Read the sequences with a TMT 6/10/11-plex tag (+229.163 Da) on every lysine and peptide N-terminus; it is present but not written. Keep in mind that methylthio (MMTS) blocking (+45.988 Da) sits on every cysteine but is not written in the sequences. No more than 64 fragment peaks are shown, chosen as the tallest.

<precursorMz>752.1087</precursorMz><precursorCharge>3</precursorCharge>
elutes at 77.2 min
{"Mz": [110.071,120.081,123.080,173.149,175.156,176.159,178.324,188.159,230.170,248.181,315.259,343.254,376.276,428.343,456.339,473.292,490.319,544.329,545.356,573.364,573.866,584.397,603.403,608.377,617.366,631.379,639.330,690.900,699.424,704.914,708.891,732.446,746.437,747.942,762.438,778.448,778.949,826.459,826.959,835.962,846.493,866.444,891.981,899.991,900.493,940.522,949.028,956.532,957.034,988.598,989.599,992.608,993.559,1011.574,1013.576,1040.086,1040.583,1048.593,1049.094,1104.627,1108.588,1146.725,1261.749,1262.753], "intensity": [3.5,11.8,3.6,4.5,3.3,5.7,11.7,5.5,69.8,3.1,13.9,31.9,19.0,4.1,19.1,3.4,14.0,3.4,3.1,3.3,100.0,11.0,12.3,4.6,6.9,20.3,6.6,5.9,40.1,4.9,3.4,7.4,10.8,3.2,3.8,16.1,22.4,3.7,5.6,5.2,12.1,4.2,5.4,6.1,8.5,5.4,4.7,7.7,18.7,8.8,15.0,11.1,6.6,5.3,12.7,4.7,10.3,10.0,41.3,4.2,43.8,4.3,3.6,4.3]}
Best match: LLQDFFN[Deamidated]GKELNK [confident, 99%]
Calculated monoisotopic mass: 2253.2978 Da; Mass error: +2.9 ppm; Explained intensity: 70%; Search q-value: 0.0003; Neutral mass: 2253.304 Da
Fragment assignments: 120.081: immonium F | 230.170: tag ion | 315.259: a1 | 343.254: b1 | 376.276: y1 | 428.343: a2 | 456.339: b2 | 473.292: y2-NH3 | 490.319: y2 | 544.329: int(GKE) | 545.356: y5²⁺ | 573.866: y6²⁺ | 584.397: b3 | 603.403: y3 | 631.379: y7²⁺ | 699.424: b4 | 704.914: y8²⁺ | 732.446: y4 | 746.437: precursor-NH3³⁺ | 778.448: y9²⁺ | 778.949: y9²⁺ iso1 | 826.459: b10²⁺ | 826.959: y10-H2O²⁺ | 835.962: y10²⁺ | 846.493: b5 | 899.991: y11²⁺ | 900.493: y11²⁺ iso1 | 956.532: y12²⁺ | 993.559: b6 | 1108.588: b7 | 1146.725: y6 | 1261.749: y7 | 1262.753: y7 iso1

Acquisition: This one is from Mus musculus. The protease used was trypsin. Data acquired on Orbitrap Fusion Lumos.